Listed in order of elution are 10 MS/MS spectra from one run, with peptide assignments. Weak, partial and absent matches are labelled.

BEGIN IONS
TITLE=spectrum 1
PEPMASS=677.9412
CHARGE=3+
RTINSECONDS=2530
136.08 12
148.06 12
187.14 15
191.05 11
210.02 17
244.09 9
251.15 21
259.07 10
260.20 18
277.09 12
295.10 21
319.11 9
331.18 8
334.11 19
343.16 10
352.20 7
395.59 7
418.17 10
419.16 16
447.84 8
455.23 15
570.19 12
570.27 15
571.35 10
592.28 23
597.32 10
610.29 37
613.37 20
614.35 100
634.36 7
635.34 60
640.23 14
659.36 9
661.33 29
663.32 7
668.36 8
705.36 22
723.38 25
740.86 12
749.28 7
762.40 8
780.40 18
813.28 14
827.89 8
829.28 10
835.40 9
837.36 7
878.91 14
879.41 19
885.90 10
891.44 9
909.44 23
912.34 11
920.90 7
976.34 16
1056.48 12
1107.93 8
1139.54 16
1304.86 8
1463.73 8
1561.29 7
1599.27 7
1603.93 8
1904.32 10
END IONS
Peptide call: IHTGNSIGEM[Oxidation]YDQM[Dioxidation]QME (toss-up, 50%); or IHTGNSIGEM[Oxidation]YDQMQM[Dioxidation]E (long shot, 35%)
These differ only in where the modification sits.
Annotated peaks for the leading candidate:
imm(Y): 136.08
y1: 148.06
b2: 251.15
GEM[Oxidation] internal: 334.11
b3: 352.20
b9^2: 455.23
y4: 570.19
b6-18: 592.28
b6: 610.29
b7-18: 705.36
b7: 723.38
b8: 780.40
y6: 813.28
b9-18: 891.44
b9: 909.44
y7: 976.34
b10: 1056.48

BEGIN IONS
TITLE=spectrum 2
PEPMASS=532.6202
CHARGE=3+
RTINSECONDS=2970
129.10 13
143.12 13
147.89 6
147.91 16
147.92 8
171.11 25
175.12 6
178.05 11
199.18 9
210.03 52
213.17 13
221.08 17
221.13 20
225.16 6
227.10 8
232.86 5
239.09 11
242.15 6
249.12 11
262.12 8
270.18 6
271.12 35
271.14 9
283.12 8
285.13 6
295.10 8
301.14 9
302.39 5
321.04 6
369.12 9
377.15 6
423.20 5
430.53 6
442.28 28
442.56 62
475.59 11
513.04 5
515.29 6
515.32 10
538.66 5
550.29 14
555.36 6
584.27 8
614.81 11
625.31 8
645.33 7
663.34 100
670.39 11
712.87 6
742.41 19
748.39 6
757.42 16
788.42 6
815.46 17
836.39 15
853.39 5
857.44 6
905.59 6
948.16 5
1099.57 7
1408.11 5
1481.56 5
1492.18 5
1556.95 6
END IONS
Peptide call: VAVPEGGKDPDELIR at M+1 (toss-up, 50%); or VAVPEGGKDPDEIIR at M+1 (toss-up, 50%)
The sequence fits with Ile and with Leu.
Annotated peaks for the leading candidate:
a2: 143.12
b2: 171.11
y1: 175.12
b3: 270.18
y12^3: 442.56
y13^3: 475.59
y10^2: 550.29
PEGGKD internal: 584.27
y11^2: 614.81
y12^2: 663.34
y13^2: 712.87
y6: 742.41
y14^2: 748.39
y7: 857.44
y10: 1099.57

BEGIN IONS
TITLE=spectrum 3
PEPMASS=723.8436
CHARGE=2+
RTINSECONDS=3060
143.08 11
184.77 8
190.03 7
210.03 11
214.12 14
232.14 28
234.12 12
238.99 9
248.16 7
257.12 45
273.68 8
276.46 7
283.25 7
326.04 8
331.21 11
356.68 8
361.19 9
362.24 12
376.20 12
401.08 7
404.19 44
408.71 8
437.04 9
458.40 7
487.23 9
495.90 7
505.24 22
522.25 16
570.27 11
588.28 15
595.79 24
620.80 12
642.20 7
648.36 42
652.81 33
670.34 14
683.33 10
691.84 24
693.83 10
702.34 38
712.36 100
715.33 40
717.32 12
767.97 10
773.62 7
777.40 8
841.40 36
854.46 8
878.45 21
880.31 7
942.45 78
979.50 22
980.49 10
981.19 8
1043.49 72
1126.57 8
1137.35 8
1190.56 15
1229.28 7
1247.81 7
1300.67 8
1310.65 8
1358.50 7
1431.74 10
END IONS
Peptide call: [Carbamyl]-VNFTTEPM[Oxidation]HVGR (very likely, 90%)
Annotated peaks:
b1: 143.08
y2: 232.14
b2: 257.12
y3: 331.21
y6^2: 356.68
a3: 376.20
b3: 404.19
b4-18: 487.23
b4: 505.24
y9^2: 522.25
b5-18: 588.28
y10^2: 595.79
y11-64^2: 620.80
y6-64: 648.36
y11^2: 652.81
precursor-64^2: 691.84
y6: 712.36
precursor-17^2: 715.33
b6-18: 717.32
y7-64: 777.40
y7: 841.40
y8-64: 878.45
y8: 942.45
y9-64: 979.50
y9: 1043.49
y10-64: 1126.57
y10: 1190.56

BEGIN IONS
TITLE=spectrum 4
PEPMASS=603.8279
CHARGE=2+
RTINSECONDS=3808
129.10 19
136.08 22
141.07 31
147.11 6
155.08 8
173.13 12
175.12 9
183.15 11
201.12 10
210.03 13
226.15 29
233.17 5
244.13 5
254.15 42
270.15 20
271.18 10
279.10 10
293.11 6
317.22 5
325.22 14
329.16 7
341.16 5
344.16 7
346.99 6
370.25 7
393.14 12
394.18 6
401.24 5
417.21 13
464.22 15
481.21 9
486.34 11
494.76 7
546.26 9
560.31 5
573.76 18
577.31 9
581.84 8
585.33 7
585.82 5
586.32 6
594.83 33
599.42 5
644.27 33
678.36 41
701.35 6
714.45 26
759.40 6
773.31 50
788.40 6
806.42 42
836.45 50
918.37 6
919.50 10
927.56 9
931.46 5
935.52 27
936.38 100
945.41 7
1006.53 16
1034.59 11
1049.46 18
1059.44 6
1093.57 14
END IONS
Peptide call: LSSLQTLAW[Dioxidation]R (very likely, 90%)
Annotated peaks:
a2: 173.13
y1: 175.12
b2: 201.12
b3-18: 270.15
b4: 401.24
y3: 464.22
y8-18^2: 494.76
y4: 577.31
y5: 678.36
y6-18: 788.40
y6: 806.42
y7: 919.50
y8: 1006.53
y9: 1093.57

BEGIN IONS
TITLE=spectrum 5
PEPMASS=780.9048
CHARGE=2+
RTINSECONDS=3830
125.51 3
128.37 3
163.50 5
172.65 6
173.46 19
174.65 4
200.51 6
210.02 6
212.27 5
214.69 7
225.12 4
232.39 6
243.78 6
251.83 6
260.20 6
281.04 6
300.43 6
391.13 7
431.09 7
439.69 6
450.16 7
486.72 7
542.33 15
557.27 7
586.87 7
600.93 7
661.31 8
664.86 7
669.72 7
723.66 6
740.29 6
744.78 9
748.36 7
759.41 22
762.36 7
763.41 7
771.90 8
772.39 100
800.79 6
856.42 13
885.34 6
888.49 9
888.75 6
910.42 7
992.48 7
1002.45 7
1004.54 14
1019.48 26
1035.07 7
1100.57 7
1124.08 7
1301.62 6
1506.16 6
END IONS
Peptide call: [Carbamyl]-RIEDGLEYPGQIK (long shot, 35%)
Annotated peaks:
y2: 260.20
y5: 542.33
b4: 557.27
precursor-18^2: 771.90
precursor-17^2: 772.39
b7: 856.42
b8-17: 1002.45
y9: 1004.54
b8: 1019.48
b11: 1301.62

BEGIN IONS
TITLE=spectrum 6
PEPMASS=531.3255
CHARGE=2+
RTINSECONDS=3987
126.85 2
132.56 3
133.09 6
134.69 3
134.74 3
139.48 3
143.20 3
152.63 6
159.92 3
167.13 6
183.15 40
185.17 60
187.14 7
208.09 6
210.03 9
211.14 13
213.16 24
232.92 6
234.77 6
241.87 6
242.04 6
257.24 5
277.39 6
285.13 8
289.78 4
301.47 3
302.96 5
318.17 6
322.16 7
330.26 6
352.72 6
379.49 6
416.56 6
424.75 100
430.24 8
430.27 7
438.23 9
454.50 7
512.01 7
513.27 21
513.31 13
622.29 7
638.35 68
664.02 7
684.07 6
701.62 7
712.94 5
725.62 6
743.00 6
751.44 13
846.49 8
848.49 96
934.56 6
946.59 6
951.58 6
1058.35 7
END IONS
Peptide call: IVPITVSFGK at M+1 (long shot, 35%); or IVPLTVSFGK at M+1 (long shot, 35%)
The sequence fits with Ile and with Leu.
Annotated peaks for the leading candidate:
PI-28 internal: 183.15
a2: 185.17
PI internal: 211.14
b2: 213.16
y8^2: 424.75
y4: 438.23
y6: 638.35
y7: 751.44
y8: 848.49

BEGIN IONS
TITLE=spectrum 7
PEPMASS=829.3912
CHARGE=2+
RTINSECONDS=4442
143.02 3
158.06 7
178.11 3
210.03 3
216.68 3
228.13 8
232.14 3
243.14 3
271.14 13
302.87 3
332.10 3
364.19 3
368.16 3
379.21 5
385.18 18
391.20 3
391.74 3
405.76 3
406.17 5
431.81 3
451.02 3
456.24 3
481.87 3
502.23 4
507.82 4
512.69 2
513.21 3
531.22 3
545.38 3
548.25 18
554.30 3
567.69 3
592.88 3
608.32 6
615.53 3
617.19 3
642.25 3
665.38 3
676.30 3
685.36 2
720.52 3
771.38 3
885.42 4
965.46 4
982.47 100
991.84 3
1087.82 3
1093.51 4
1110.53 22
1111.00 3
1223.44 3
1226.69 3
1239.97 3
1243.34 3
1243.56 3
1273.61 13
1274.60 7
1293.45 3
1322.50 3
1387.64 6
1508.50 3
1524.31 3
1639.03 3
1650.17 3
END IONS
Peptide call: [Carbamyl]-NLNYQPNYTQFGR (very likely, 90%)
Annotated peaks:
b1: 158.06
LN internal: 228.13
y2: 232.14
a2: 243.14
b2: 271.14
b3-17: 368.16
y3: 379.21
b3: 385.18
LNY internal: 391.20
NYQ internal: 406.17
b4-17: 531.22
b4: 548.25
y5: 608.32
b5: 676.30
y6: 771.38
y7: 885.42
y8: 982.47
y9-17: 1093.51
y9: 1110.53
y11: 1387.64

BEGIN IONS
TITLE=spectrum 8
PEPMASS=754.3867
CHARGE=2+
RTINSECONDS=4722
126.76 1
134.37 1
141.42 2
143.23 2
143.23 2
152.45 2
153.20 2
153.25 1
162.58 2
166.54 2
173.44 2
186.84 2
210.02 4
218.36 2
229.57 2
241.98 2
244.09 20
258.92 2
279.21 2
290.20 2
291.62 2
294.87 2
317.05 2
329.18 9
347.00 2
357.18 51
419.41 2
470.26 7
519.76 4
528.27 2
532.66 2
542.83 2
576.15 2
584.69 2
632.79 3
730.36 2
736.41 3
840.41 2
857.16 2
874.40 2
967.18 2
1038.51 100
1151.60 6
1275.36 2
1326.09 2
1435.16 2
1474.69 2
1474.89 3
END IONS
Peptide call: [Carbamyl]-AELIPTYDTAGSVK (toss-up, 40%)
Annotated peaks:
b2: 244.09
a3: 329.18
b3: 357.18
b4: 470.26
y10^2: 519.76
y8: 840.41
y10: 1038.51
y11: 1151.60

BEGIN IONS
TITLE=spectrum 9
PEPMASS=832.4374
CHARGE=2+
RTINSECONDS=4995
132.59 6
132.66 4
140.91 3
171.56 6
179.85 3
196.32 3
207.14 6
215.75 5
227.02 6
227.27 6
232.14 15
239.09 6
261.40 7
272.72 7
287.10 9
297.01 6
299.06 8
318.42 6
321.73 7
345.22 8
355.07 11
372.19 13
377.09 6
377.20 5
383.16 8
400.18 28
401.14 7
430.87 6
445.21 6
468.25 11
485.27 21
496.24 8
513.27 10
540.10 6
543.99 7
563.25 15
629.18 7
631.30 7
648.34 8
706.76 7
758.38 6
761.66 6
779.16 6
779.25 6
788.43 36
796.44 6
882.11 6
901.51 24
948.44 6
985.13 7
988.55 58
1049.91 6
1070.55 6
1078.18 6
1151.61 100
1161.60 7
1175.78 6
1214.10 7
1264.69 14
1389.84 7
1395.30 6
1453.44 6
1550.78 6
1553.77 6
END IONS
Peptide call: IN[Deamidated]GNIYSINTDLIGR (near certain, 98%)
Annotated peaks:
y2: 232.14
N[Deamidated]GN internal: 287.10
y3: 345.22
a4: 372.19
b4-17: 383.16
b4: 400.18
a5: 485.27
b5-17: 496.24
b5: 513.27
y7: 788.43
y8: 901.51
y9: 988.55
y10: 1151.61
y11: 1264.69
y14: 1550.78

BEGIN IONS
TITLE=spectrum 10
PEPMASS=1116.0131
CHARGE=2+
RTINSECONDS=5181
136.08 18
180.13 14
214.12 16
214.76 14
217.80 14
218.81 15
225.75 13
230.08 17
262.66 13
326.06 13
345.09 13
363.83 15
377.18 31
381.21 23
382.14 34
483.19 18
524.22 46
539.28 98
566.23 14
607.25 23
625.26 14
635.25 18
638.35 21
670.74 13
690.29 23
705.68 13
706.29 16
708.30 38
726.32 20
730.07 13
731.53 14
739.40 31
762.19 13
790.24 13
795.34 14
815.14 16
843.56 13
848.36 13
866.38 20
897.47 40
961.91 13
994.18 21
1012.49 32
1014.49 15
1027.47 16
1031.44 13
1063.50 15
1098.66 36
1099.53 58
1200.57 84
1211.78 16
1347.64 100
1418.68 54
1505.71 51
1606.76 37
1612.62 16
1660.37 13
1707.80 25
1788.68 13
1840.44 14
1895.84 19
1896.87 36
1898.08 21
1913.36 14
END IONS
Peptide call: [Carbamyl]-VAYM[Oxidation]TTSAFTSDGTTVGTSFK (likely, 75%)
Annotated peaks:
imm(Y): 136.08
b2: 214.12
b3: 377.18
y3: 381.21
AYM[Oxidation] internal: 382.14
AYM[Oxidation]T internal: 483.19
b4: 524.22
y5: 539.28
b5-18: 607.25
b5: 625.26
y6: 638.35
b6-18: 708.30
b6: 726.32
y7: 739.40
b7-18: 795.34
b8-18: 866.38
y9: 897.47
y10: 1012.49
b9: 1031.44
y11: 1099.53
y12: 1200.57
y13: 1347.64
y14: 1418.68
y15: 1505.71
y16: 1606.76
y17: 1707.80

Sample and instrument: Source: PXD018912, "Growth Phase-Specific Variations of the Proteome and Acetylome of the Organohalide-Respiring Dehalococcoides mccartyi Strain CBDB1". Species: Dehalococcoides mccartyi CBDB1. The study examines how the proteome and the lysine acetylome of the organohalide-respiring bacterium Dehalococcoides mccartyi strain CBDB1 change across growth phases when it grows on 1,2,3-trichlorobenzene. Triplicate cultures were harvested in exponential and stationary phase. A second experiment also covered the inoculum and a control culture without electron acceptor, alongside transcript quantification of reductive dehalogenase genes. The sample: strain: CBDB1; material: cells; medium: carbonate-buffered synthetic medium with acetate, hydrogen and 1,2,3-trichlorobenzene. Digest: trypsin.